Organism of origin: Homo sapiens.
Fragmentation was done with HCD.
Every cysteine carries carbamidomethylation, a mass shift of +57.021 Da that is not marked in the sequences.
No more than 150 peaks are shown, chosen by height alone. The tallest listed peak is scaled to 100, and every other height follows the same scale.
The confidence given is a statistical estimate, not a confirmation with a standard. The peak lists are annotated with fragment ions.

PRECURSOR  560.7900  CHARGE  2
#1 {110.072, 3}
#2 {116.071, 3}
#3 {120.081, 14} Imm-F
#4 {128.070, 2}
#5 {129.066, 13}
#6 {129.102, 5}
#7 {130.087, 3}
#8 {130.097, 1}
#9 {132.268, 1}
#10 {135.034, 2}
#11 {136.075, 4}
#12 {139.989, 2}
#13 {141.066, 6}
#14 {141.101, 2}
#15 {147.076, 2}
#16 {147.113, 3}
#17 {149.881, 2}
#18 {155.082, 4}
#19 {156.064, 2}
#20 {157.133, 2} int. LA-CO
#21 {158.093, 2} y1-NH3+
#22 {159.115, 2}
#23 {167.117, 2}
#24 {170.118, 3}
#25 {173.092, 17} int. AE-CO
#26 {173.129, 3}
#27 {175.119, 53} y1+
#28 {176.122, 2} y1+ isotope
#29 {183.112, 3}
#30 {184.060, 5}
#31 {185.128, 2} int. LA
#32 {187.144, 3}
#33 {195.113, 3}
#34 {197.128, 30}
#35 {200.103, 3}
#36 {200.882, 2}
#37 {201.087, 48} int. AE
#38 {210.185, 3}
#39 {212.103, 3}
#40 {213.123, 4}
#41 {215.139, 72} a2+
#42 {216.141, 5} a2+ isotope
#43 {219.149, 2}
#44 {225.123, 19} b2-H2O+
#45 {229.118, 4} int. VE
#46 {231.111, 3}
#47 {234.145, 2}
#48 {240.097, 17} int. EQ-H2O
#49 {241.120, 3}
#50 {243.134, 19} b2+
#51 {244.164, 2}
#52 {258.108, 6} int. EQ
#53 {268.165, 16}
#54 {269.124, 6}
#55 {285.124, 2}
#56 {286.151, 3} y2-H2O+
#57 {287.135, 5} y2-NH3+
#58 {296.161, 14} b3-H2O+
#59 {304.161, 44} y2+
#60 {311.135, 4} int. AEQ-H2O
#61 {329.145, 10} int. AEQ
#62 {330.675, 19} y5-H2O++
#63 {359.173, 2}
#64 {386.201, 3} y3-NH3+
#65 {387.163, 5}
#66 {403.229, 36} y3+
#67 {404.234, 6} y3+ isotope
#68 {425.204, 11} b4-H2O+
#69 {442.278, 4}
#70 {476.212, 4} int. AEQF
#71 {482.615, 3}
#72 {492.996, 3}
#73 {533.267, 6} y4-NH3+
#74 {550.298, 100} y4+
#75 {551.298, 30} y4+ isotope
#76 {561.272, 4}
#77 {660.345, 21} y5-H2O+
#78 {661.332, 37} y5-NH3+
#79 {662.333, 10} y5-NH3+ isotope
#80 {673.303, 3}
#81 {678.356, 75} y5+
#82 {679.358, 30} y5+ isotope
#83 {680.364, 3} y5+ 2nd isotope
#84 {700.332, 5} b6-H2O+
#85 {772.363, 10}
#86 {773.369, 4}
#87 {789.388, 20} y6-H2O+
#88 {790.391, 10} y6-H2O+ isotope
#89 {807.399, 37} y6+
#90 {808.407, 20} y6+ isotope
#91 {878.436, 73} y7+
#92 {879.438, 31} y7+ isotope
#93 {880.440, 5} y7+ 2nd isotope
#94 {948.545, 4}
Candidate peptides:
1) ELAEQFVER [fairly high, 90%]
Modifications: none; Formula: C49H77N13O17; Precursor mass error: +8.4 ppm; Backbone bonds with an ion: 7 of 8; Residues whose order the peaks leave open: E1-L2